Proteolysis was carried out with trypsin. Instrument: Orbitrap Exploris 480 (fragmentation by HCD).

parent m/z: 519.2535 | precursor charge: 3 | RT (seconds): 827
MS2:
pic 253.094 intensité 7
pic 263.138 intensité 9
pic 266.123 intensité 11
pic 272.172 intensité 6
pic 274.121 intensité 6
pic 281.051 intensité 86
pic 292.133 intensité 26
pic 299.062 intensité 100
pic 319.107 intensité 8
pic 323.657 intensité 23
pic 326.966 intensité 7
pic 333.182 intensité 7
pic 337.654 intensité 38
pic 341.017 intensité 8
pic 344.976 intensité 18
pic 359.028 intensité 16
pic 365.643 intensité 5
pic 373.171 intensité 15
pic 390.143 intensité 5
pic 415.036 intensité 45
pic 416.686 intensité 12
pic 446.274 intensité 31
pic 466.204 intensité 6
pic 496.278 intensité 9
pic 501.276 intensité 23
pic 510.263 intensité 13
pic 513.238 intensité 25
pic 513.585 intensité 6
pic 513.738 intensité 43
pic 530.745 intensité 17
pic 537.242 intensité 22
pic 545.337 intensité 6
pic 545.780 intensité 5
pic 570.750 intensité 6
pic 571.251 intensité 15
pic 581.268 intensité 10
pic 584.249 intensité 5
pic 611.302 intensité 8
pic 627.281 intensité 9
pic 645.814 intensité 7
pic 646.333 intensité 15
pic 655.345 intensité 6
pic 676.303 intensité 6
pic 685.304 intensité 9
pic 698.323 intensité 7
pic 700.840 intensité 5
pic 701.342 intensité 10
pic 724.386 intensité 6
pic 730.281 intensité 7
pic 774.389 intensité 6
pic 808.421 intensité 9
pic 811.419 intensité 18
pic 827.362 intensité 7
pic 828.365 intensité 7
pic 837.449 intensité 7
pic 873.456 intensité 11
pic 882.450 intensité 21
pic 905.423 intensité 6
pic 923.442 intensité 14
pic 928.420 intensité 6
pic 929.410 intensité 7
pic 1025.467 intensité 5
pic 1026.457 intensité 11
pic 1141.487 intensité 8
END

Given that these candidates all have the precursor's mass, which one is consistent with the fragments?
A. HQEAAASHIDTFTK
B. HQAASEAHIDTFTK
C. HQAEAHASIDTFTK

Best fit: C
Matched b and y ions per candidate: 12 for A, 8 for B and 16 for C.

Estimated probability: 99%
Interpreted peaks:
266.123: b2
337.654: b6++
373.171: b7++
416.686: b8++
466.204: b4
496.278: y4
510.263: y9++
513.585: precursor-NH3+++
530.745: b10++
537.242: b5
545.780: y10++
581.268: b11++
611.302: y5
645.814: y12++
700.840: y13-H2O++
701.342: y13-NH3++
724.386: y6
811.419: y7
882.450: y8
928.420: b9-NH3